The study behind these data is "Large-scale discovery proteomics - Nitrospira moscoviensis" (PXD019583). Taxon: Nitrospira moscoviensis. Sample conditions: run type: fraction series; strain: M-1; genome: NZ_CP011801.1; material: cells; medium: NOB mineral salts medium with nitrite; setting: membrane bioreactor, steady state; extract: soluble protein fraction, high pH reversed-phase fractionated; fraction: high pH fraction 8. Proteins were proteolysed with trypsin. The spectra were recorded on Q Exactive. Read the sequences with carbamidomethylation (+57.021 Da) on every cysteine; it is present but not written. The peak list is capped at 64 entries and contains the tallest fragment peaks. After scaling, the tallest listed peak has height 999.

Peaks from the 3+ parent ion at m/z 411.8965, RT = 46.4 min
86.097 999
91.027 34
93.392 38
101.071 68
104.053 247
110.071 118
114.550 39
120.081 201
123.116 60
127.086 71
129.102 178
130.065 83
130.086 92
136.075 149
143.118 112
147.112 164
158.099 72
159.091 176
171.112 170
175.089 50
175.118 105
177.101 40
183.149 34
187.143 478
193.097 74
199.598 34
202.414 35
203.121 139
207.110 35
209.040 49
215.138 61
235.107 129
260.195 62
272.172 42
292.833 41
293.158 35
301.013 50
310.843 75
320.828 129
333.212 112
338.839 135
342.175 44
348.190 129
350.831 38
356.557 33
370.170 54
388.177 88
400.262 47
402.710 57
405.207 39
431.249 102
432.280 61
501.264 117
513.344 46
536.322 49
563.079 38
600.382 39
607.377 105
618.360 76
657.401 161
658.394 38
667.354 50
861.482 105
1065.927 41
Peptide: LGAMGFGSLKPR
Certainty: 99%
Mods: none
Formula: C55H92N16O14S
Error: -1.9 ppm
Intensity explained: 36%
Backbone bonds with an ion: 8 of 11
Source protein: Sigma-54 dependent transcriptional regulator (NITMOv2_0015, A0A0K2G6I8)
Location: 163-174
Protein's organism: Nitrospira moscoviensis
Residues whose order the peaks leave open: L1-G2, A3-M4, G5-F6
Fragment matches:
86.097 999 imm(L/I)
91.027 34 ?
93.392 38 ?
101.071 68 ?
104.053 247 imm(M)
110.071 118 ?
114.550 39 ?
120.081 201 imm(F)
123.116 60 ?
127.086 71 ?
129.102 178 ?
130.065 83 ?
130.086 92 ?
136.075 149 ?
143.118 112 a2+
147.112 164 ?
158.099 72 ?
159.091 176 ?
171.112 170 b2+
175.089 50 ?
175.118 105 y1+
177.101 40 ?
183.149 34 ?
187.143 478 ?
193.097 74 ?
199.598 34 ?
202.414 35 ?
203.121 139 ?
207.110 35 ?
209.040 49 ?
215.138 61 ?
235.107 129 ?
260.195 62 ?
272.172 42 y2+
292.833 41 ?
293.158 35 ?
301.013 50 ?
310.843 75 ?
320.828 129 ?
333.212 112 ?
338.839 135 ?
342.175 44 ?
348.190 129 ?
350.831 38 ?
356.557 33 ?
370.170 54 ?
388.177 88 ?
400.262 47 y3+
402.710 57 ?
405.207 39 ?
431.249 102 y8++
432.280 61 ?
501.264 117 ?
513.344 46 y4+
536.322 49 ?
563.079 38 ?
600.382 39 y5+
607.377 105 ?
618.360 76 ?
657.401 161 y6+
658.394 38 ?
667.354 50 ?
861.482 105 y8+
1065.927 41 ?
Likely co-fragmented peptide: KSGDIIWVSVK/3 at m/z 411.24, with y1+ 147.112, y3+ 333.212, y4+ 432.280, b5+ 501.264, y5+ 618.360